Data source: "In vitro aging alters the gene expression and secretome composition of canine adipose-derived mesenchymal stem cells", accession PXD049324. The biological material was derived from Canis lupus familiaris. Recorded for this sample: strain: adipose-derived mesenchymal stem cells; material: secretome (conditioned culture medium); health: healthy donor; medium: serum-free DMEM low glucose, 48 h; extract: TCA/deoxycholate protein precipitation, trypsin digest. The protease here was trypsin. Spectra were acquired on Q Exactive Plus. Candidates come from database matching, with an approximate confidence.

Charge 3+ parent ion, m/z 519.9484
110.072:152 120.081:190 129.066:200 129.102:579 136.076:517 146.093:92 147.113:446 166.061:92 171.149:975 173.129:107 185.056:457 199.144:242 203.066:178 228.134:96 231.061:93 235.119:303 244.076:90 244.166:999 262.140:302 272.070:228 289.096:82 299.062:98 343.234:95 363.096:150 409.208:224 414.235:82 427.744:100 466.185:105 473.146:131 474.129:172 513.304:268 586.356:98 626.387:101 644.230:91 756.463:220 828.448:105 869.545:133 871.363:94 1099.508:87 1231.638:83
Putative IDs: {"VVQC(cam)SDLGLDKVPK": "almost certain, 99%"}
Modifications: carbamidomethylation on C4; Calculated mass: 1556.8232 Da; Precursor mass error: +0.1 ppm; Intensity explained: 46%; Bonds covered: 8 of 13; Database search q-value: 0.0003; Protein match: Decorin (DCN, Q29393); Location: 65-78; Organism: Canis lupus
Peaks accounted for:
y1 +K 147.113
y2 +P 244.166
y3 +V 343.234
y5 +DK 586.356
y7 +GL 756.463
y8 +L 869.545
y11 +C(cam)SD 1231.638
b2 +VV 199.144
y1-H2O 129.102
a2 171.149
internal-C(cam)SD 363.096
internal-GLDK 414.235